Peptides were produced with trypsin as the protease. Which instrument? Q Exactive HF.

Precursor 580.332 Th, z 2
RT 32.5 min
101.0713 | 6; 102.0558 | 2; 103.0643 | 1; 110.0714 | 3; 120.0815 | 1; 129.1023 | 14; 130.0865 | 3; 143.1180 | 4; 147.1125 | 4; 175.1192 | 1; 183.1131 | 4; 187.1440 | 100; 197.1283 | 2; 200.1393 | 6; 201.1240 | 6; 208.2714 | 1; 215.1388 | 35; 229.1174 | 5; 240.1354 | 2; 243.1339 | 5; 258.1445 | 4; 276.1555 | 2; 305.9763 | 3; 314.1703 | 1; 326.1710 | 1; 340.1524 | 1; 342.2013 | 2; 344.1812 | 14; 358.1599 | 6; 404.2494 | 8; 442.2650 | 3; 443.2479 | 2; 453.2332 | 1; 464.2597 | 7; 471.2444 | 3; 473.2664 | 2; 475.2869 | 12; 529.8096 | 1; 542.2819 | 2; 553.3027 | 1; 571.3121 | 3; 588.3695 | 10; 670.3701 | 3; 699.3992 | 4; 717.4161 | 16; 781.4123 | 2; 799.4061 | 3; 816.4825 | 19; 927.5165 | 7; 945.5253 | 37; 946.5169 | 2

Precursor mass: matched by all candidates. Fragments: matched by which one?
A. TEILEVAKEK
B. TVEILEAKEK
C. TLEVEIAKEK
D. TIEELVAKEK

Answer: C
Matched fragment ions of the b and y series: 7 for A, 8 for B, 13 for C and 10 for D.

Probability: 99%
Assignments: E immonium at 102.0558 | y1-H2O+ at 129.1023 | y1-NH3+ at 130.0865 | y1+ at 147.1125 | a2+ at 187.1440 | b2-H2O+ at 197.1283 | AK internal at 200.1393 | EV-CO internal at 201.1240 | b2+ at 215.1388 | EV internal at 229.1174 | LE internal at 243.1339 | y2-H2O+ at 258.1445 | y2+ at 276.1555 | EIA internal at 314.1703 | b3-H2O+ at 326.1710 | EVE-H2O internal at 340.1524 | LEV internal at 342.2013 | b3+ at 344.1812 | EVE internal at 358.1599 | y3+ at 404.2494 | EIAK internal at 442.2650 | b4+ at 443.2479 | y8-H2O++ at 464.2597 | LEVE internal at 471.2444 | y8++ at 473.2664 | y4+ at 475.2869 | y9++ at 529.8096 | y5+ at 588.3695 | y6-H2O+ at 699.3992 | y6+ at 717.4161 | y7+ at 816.4825 | y8-H2O+ at 927.5165 | y8+ at 945.5253